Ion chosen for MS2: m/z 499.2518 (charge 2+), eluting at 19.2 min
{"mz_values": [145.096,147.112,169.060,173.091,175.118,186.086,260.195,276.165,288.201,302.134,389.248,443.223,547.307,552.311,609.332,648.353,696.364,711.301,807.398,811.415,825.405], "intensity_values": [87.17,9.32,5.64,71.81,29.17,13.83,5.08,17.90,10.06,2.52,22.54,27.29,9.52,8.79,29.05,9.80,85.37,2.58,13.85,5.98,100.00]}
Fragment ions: 175.12: y1 +R; 276.17: y2 +T; 389.25: y3 +L; 552.31: y4 +Y; 609.33: y5 +G; 696.36: y6 +S; 825.41: y7 +E; 173.09: b2 +TA; 302.13: b3 +E; 807.40: y7-H2O; 145.10: a2
Candidate: TAESGYLTR
How sure: 99%
Observed mass: 996.489 Da; Residues the ladder does not order: T1-A2

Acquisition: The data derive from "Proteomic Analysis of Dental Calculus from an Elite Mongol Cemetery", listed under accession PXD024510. Sample conditions: organism: Homo sapiens; material: dental calculus (archaeological); extract: SP3 protein extraction, trypsin digest. The proteins were cleaved with trypsin. Measured on Q Exactive.